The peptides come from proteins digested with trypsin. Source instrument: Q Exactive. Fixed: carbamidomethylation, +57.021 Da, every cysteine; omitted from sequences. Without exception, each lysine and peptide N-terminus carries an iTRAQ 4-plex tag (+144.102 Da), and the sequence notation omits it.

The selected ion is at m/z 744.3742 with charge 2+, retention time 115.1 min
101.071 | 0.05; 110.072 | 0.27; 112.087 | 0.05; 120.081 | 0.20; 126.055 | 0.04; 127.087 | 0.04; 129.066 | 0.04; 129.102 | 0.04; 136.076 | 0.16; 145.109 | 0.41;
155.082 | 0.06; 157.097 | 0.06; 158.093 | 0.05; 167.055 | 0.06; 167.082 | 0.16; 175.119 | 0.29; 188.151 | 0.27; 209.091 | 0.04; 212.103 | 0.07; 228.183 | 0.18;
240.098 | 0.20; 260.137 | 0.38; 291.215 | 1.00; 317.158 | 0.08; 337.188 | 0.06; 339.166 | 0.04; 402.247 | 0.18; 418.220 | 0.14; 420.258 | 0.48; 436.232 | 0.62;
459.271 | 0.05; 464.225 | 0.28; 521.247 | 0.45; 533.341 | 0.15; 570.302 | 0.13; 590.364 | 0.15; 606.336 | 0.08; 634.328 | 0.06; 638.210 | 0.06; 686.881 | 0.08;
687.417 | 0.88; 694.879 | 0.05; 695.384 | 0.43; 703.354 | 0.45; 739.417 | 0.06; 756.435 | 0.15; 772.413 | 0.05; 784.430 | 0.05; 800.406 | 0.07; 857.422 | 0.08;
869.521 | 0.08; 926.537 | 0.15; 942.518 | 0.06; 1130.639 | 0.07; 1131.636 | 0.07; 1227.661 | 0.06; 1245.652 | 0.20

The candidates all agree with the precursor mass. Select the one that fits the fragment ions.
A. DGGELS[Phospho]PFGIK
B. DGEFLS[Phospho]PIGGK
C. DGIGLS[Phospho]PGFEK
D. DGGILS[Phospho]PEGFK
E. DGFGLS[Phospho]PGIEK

E fits best. Matching b and y ions: 3 for A, 3 for B, 4 for C, 3 for D and 10 for E.

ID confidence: high, 99%
Annotation:
120.08,immonium F
127.09,internal PG-CO
145.11,whole tag
155.08,internal PG
260.14,b1
291.22,y1
317.16,b2
402.25,y2-H2O
420.26,y2
436.23,a3
464.23,b3
521.25,b4
533.34,y3
590.36,y4
606.34,a5
634.33,b5
687.42,y5
695.38,precursor-H3PO4^2
703.35,b6-H3PO4
756.44,y6-H3PO4
800.41,b7-H3PO4
857.42,b8-H3PO4
869.52,y7-H3PO4
926.54,y8-H3PO4
1130.64,y10-H3PO4
1131.64,y10-H3PO4 13C